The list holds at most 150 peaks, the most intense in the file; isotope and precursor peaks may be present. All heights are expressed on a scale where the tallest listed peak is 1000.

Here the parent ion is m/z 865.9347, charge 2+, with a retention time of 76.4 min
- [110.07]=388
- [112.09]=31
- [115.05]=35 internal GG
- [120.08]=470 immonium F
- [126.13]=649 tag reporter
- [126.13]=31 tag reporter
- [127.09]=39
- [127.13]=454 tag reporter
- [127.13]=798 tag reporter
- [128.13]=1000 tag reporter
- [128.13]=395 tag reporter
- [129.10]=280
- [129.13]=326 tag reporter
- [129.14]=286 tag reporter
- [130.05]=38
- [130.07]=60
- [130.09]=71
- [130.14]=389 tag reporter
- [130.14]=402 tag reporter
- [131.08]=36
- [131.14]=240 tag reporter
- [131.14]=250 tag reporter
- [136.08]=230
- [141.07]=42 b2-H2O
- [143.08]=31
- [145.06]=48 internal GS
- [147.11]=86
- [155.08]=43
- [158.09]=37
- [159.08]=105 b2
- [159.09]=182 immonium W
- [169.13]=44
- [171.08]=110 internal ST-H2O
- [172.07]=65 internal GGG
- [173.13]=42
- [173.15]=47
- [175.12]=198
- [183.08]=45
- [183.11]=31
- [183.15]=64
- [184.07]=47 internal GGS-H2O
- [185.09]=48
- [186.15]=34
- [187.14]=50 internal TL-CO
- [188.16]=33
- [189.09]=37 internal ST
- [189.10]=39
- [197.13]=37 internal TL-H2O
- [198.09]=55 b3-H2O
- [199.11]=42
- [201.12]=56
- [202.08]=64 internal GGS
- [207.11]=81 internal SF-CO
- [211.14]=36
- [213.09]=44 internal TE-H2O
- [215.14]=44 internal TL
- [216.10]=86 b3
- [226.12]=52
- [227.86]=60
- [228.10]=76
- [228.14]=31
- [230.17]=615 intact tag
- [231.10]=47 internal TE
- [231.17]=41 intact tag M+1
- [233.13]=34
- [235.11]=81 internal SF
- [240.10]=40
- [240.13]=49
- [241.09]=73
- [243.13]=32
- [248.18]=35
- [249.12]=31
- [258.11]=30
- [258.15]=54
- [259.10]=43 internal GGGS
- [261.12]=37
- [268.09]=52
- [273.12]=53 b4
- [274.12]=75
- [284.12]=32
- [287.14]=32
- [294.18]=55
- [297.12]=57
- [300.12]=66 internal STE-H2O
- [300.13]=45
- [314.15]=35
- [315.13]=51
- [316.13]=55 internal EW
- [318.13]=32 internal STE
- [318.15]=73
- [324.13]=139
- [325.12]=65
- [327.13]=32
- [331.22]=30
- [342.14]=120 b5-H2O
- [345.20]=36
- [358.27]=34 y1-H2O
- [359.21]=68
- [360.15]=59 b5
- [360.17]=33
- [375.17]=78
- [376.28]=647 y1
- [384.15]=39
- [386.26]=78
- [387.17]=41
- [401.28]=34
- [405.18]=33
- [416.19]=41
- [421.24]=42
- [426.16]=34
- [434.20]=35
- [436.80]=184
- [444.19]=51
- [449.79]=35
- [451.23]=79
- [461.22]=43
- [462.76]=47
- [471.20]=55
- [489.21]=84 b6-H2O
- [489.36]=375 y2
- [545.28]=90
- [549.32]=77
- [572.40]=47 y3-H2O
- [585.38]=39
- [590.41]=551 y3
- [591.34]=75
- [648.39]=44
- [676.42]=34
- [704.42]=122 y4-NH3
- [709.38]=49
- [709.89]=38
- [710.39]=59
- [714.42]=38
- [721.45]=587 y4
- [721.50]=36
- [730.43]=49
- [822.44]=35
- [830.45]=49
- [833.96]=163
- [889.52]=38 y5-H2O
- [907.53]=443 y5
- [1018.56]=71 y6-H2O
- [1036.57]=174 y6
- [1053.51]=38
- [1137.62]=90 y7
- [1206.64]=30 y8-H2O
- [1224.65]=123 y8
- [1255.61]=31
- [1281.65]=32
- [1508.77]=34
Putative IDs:
1) TGGGSFSTEWMTLK(tmt)	very strong
Monoisotopic mass: 1729.8548 Da; Cleavages seen: 12 of 13; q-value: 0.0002; Protein: Replication protein A 70 kDa DNA-binding subunit (RPA1, Q24492); Residues: 416-429; Organism: Drosophila melanogaster; Order not fixed by the main ion series: T1-G2

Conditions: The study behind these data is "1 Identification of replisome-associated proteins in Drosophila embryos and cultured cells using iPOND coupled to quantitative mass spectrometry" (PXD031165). The sample comes from Drosophila melanogaster. Experimental condition: extract: iPOND streptavidin pull-down of EdU-labelled nascent chromatin; multiplexed conditions: EdU pulse and thymidine chase replicates. Digestion protease: trypsin. Fragmentation used: HCD.